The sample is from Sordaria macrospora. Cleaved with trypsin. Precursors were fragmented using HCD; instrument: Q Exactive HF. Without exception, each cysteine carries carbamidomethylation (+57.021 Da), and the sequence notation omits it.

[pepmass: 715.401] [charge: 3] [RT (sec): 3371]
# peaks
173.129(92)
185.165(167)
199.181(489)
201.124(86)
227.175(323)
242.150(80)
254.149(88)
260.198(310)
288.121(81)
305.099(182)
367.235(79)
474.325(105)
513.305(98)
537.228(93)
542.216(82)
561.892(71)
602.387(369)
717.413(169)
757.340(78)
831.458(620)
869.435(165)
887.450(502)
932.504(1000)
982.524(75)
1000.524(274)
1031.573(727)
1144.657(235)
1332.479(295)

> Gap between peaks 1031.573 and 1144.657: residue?
They sit 113.084 apart, and that matches leucine or isoleucine (L/I) (residue mass 113.084).

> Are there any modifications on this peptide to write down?
The answer is no.

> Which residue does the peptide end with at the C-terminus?
K, lysine.

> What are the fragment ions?
- 260.20: y2 +LK
- 474.33: y4 +TI
- 602.39: y6 +GA
- 717.41: y7 +D
- 831.46: y8 +N
- 932.50: y9 +T
- 1031.57: y10 +V
- 1144.66: y11 +L
- 227.18: b2 +IL
- 513.31: b5 +QSA
- 887.45: b9
- 1000.52: b10 +I
- 869.44: b9-18
- 982.52: b10-18
- 199.18: a2
- 173.13: int VT-28
- 201.12: int VT
- 242.15: int LQ
- 288.12: int TGE

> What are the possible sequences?
ILQSASTGEILVTNDGATILK 0.99

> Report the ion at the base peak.
What appears at m/z 932.504 is y9, namely the last 9 residues (TNDGATILK), charge 1+.

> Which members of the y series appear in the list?
y2, y4, y6, y7, y8, y9, y10 and y11.